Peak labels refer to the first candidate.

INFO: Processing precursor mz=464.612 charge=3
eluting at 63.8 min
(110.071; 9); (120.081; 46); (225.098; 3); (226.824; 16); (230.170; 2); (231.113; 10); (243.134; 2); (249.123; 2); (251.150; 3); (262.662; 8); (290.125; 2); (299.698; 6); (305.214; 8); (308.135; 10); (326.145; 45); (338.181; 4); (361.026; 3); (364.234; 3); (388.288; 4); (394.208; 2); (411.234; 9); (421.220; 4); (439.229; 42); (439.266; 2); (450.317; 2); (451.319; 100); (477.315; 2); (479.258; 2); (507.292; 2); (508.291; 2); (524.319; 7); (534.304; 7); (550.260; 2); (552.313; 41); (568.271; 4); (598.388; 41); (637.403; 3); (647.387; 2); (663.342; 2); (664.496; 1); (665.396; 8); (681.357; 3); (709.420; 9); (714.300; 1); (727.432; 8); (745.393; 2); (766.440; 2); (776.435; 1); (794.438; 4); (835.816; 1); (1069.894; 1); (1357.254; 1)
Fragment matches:
m/z 451.319: y1 +K[+304.2071]
m/z 598.388: y2 +F
m/z 299.698: y2^2
m/z 727.432: y3 +E
m/z 326.145: b3 +TSH
m/z 439.229: b4 +I
m/z 552.313: b5 +L
m/z 665.396: b6 +I
m/z 794.438: b7 +E
m/z 709.420: y3-18
m/z 308.135: b3-18
m/z 421.220: b4-18
m/z 534.304: b5-18
m/z 647.387: b6-18
m/z 776.435: b7-18
m/z 411.234: a4
m/z 524.319: a5
m/z 637.403: a6
m/z 766.440: a7
m/z 225.098: SH internal
m/z 243.134: IE internal
m/z 251.150: HI internal
m/z 338.181: SHI internal
m/z 364.234: HIL internal
m/z 477.315: HILI internal
m/z 110.071: Imm-H
m/z 120.081: Imm-F
m/z 305.214: whole tag
Assignment: TSHILIEFK[+304.2071]
Match confidence: 99%
Calculated mass: 1390.8145 Da | Matched intensity: 84% | Precursor neutral mass: 1390.814 Da

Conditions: Digestion protease: trypsin. Measured on Orbitrap Fusion Lumos.